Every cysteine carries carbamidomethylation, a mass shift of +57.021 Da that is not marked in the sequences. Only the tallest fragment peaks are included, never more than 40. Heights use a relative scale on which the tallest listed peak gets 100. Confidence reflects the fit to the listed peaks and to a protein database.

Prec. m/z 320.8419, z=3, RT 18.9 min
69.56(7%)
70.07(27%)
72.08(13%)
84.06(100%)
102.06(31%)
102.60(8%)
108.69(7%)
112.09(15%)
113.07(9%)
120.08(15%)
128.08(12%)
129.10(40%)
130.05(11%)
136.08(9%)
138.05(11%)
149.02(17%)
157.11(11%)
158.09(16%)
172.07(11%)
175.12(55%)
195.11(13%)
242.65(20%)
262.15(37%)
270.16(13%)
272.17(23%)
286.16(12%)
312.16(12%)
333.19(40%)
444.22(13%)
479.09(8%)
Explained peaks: 175.12 = y1 +R; 262.15 = y2 +S; 333.19 = y3 +A; 157.11 = y1-18; 158.09 = y1-17; 444.22 = y4-18; 102.06 = immonium E; 112.09 = immonium R-17
Assignment: KIQEEASR
Probability correct: 0.90
Modified residues: none | Formula: C39H69N13O15 | Theoretical neutral mass: 959.5036 Da | Mass error: +0.3 ppm | Intensity explained: 36% | Protein match: Probable nitronate monooxygenase (fabK, A0A0H2ZNM6) | Position in protein: 309-316 | Precursor neutral mass: 959.504 Da

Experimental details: The study covers Streptococcus pneumoniae TIGR4 and Streptococcus pneumoniae D39. Cell lysates of Streptococcus pneumoniae strains TIGR4, a TIGR4 prp deletion mutant and D39 were fractionated by size-exclusion chromatography to identify an unknown protease. Protein bands from SDS-PAGE of the collected fractions were excised and identified by LC-MS/MS. The sample: strain: D39; genotype: wild type; material: cell lysate; extract: size-exclusion fractions 4-5, >10 kDa, SDS-PAGE band. Digest: trypsin. Run on Q Exactive HF.